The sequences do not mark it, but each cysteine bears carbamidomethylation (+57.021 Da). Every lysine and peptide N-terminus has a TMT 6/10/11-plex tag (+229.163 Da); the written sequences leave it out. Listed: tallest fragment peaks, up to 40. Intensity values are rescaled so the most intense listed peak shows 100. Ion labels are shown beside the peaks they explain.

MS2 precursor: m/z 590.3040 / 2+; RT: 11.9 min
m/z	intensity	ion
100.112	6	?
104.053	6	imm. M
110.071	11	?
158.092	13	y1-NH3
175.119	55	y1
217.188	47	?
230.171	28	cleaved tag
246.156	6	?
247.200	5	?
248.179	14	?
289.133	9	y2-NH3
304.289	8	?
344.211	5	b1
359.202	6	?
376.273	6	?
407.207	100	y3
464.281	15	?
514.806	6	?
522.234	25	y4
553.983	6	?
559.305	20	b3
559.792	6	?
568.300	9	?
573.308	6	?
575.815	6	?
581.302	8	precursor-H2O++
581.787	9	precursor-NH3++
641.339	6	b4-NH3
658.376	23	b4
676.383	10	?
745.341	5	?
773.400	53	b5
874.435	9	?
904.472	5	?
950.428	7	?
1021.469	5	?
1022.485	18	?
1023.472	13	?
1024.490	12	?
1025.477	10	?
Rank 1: NNTVN[Deamidated]TMR
ID confidence: confident
Lower-ranked matches: -
Calculated monoisotopic mass: 1178.5917 Da
Share of listed intensity explained: 58%
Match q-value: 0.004
Measured neutral mass: 1178.593 Da
Order not fixed by the main ion series: N2-T3, T6-M7

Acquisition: The material is from Rattus norvegicus. Conditions of this sample: material: adenohypophysis; multiplexed conditions: negative control and GnRH (gonadorelin) treated. The digest was prepared with trypsin. Spectra from Q Exactive HF, fragmentation method HCD.